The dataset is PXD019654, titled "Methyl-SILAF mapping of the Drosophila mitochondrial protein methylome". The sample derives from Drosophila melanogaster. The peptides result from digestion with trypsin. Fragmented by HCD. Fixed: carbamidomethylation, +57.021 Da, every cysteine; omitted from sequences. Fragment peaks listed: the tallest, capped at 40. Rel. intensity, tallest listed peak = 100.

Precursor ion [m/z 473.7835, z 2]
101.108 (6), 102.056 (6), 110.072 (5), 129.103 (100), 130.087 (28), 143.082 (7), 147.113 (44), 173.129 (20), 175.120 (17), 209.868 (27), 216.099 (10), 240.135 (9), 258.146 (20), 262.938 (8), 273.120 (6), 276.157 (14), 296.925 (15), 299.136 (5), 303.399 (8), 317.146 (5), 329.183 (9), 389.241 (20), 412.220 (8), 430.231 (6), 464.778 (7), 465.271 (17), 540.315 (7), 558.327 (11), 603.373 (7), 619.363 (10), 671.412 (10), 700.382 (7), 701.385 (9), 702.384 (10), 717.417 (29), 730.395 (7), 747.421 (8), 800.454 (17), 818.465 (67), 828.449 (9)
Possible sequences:
- KTNTILEK: 99%
PTMs: none
Monoisotopic mass: 945.5495 Da
Error: +3.1 ppm
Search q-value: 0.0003
Protein: D.melanogaster coding region cloned by GAL4 enhancer trap line (Chchd3, Q24269)
Protein positions: 131-138
Taxon: Drosophila melanogaster
Observed mass: 945.552 Da
Fragment assignments: 101.108 a1, 102.056 immonium E, 129.103 y1-H2O, 130.087 y1-NH3, 147.113 y1, 216.099 internal TN, 258.146 y2-H2O, 276.157 y2, 299.136 internal TNT-H2O, 317.146 internal TNT, 329.183 internal NTI, 389.241 y3, 430.231 internal TNTI, 464.778 p-H2O 2+, 465.271 p-NH3 2+, 540.315 b5-H2O, 558.327 b5, 603.373 y5, 671.412 b6, 717.417 y6, 800.454 b7, 818.465 y7